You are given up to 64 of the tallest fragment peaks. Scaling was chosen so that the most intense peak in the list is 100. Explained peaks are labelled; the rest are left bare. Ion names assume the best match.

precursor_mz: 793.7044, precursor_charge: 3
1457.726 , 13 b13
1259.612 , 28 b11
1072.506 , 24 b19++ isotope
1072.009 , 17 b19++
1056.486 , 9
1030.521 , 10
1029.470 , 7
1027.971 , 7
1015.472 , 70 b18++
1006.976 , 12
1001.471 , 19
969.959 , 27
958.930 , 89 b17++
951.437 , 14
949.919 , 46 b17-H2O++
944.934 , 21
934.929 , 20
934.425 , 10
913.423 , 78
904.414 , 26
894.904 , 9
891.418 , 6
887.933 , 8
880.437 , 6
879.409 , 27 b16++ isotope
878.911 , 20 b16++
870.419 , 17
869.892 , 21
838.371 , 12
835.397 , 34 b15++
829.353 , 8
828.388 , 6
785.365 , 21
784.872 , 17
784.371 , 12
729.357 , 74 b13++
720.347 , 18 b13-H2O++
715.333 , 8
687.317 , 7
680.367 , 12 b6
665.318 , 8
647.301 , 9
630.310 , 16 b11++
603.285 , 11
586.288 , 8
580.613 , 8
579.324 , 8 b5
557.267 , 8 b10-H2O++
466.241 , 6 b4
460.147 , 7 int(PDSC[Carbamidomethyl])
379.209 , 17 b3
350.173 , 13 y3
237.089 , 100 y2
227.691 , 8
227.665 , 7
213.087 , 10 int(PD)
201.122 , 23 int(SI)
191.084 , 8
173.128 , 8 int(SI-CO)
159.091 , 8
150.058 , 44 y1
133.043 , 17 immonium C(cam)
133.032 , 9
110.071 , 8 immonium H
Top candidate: IQHSITAQDHQPTPDSC[Carbamidomethyl]IISM, probability 99%
Molecular formula: C99H159N29O35S2; Calculated mass: 2378.0995 Da; Precursor error: -3.4 ppm; Matched intensity: 60%; Cleavages seen: 12 of 20; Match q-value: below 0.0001; Organism: Homo sapiens; Cleavage: one end was not made by the enzyme; Order not fixed by the main ion series: I1-H3, A7-Q11, P12-T13, P14-D15

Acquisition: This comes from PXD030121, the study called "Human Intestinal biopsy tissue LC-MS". The sample originates from Homo sapiens. Cleavage enzyme: trypsin. The fragmentation method was HCD, and the measurements were made on Orbitrap Exploris 480.